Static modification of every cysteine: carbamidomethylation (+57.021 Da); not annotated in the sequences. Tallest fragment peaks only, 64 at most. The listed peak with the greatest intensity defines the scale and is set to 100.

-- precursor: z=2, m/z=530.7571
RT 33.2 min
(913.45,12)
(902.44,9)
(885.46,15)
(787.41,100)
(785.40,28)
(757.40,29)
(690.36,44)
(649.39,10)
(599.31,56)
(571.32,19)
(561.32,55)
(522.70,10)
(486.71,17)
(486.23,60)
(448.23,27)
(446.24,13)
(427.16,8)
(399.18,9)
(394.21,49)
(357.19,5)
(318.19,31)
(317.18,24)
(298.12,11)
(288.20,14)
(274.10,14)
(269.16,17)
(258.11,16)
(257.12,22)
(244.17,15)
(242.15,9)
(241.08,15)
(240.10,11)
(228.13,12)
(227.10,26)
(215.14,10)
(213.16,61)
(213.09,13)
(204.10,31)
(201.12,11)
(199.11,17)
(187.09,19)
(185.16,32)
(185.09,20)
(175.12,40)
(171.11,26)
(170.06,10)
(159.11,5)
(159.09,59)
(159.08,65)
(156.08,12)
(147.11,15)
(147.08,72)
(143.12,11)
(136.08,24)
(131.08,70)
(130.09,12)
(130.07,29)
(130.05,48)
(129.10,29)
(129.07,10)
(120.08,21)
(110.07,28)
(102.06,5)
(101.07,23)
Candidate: SADPELCIR
P(correct): 99%
Modifications: only the fixed ones
Precursor error: -2.1 ppm
Matched intensity: 30%
Cleavages seen: 7 of 8
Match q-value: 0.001
Source protein: Inverted formin-2 (INF2, Q27J81)
Protein positions: 32-40
Taxon: Homo sapiens
Measured neutral mass: 1059.500 Da
Cleavage: one end was not made by the enzyme
Order not fixed by the main ion series: S1-A2
Fragment ions: 175.12 [y1]; 288.20 [y2]; 448.23 [y3]; 561.32 [y4]; 690.36 [y5]; 787.41 [y6]; 394.21 [y6++]; 902.44 [y7]; 159.08 [b2]; 274.10 [b3]; 131.08 [a2]; 102.06 [imm E]

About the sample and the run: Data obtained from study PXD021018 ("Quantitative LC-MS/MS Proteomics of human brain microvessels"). The sample was obtained from Homo sapiens. Recorded for this sample: material: brain microvessels; extract: tryptic peptides (FASP). Proteins were proteolysed with trypsin. Fragmentation: HCD; instrument: Q Exactive HF.